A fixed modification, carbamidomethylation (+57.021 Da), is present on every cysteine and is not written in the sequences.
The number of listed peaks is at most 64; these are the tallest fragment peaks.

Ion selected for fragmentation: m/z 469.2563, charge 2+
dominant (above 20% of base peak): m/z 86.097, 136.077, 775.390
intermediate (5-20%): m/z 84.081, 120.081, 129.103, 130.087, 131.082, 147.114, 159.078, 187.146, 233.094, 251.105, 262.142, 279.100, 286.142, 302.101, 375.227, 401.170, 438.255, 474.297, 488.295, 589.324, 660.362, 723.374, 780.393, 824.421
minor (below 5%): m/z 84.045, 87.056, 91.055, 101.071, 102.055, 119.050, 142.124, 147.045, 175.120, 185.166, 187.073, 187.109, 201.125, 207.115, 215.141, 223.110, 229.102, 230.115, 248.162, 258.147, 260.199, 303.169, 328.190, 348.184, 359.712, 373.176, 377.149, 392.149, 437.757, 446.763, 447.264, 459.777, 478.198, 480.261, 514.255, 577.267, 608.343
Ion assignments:
147.114,y1 +K
248.162,y2 +T
608.343,y5 +FNV
723.374,y6 +D
824.421,y7 +T
215.141,b2 +IT
129.103,y1-H2O
130.087,y1-NH3
187.146,a2
377.149,internal DFN
478.198,internal TDFN
84.081,imm. K-NH3
86.097,imm. L/I
87.056,imm. N
120.081,imm. F
Rank 1: ITDFNVTK [almost certain]
PTMs: none | Elemental formula: C42H68N10O14 | Theoretical neutral mass: 936.4916 Da | Precursor mass error: +6.8 ppm | Matched intensity: 28% | Bonds covered: 5 of 7 | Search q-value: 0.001 | Source protein: Phenylalanine--tRNA ligase alpha subunit (FRS2, P15625) | Protein's organism: Saccharomyces cerevisiae

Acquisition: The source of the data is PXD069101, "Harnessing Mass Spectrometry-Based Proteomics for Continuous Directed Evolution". Sample origin: Saccharomyces cerevisiae. Digestion enzyme: trypsin. Ion dissociation was performed by HCD.